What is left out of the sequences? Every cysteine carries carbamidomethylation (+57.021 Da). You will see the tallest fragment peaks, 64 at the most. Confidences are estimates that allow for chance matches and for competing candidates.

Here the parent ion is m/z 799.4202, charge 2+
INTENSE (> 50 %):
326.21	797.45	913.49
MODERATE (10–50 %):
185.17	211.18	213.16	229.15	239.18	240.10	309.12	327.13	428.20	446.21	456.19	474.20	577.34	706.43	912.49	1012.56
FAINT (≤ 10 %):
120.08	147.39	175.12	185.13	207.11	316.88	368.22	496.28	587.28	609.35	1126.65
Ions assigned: 120.08 (Imm-F); 175.12 (y1); 240.10 (b2); 309.12 (b3-H2O); 327.13 (b3); 446.21 (a4); 456.19 (b4-H2O); 474.20 (b4); 587.28 (b5); 912.49 (y9)
Candidates: {"(-17.03)-QQSFLVDPAGQGLVR": "99%"}
Elemental formula: C71H112N20O22
Precursor mass error: -0.1 ppm
Share of listed intensity explained: 30%
Backbone bonds with an ion: 6 of 14
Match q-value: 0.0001
Protein: Nuclear RNA export factor 1 (LOC113495664, A0A7E5VQ76)
Protein positions: 350-364
Species: Trichoplusia ni
Neutral mass: 1596.826 Da
Residues the ladder does not order: Q1-Q2, D7-V14

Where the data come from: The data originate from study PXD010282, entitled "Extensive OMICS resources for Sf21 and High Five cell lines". The study covers Spodoptera frugiperda and Trichoplusia ni. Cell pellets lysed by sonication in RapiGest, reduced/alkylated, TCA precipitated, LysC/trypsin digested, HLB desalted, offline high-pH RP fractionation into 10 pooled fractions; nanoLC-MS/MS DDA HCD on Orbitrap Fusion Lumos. Protease: trypsin. These are deconvoluted peaks, so an ion of higher charge, the precursor included, can appear at its 1+ m/z.